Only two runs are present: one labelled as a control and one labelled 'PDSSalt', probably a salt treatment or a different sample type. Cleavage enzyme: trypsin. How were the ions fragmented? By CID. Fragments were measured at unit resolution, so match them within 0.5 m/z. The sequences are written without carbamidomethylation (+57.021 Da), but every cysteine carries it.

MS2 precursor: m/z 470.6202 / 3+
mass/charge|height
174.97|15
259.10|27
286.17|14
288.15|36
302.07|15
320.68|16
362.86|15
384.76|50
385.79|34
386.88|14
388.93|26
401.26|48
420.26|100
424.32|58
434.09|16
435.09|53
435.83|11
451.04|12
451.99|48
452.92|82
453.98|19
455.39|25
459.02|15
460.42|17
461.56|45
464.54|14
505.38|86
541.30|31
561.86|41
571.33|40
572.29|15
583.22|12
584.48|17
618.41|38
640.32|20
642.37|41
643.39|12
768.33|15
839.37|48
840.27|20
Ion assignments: y1+ +R (174.97), y2+ +L (288.15), y3+ +L (401.26), y5+ +VA (571.33), y5++ (286.17), y6+ +A (642.37), y8++ +VQ (435.09), y11++ +NAL (584.48), b5+ (541.30), b6+ +V (640.32), b6++ (320.68), b7+ +Q (768.33), b7++ (384.76), b8+ +A (839.37), b8++ (420.26), b10++ +VA (505.38), b11++ +L (561.86), b12++ +L (618.41), precursor-H2O+++ (464.54), y5+ isotope (572.29), y6+ isotope (643.39), b8+ isotope (840.27)
Top candidate: LENALVQAVALLR
Certainty: 99%
Other contenders: none close
Theoretical neutral mass: 1408.8402 Da; Precursor mass error: -1.0 ppm; Intensity explained: 61%; Backbone bonds with an ion: 8 of 12; Neutral mass: 1408.839 Da; Order taken from the database: L1-E2, N3-L5, V9-A10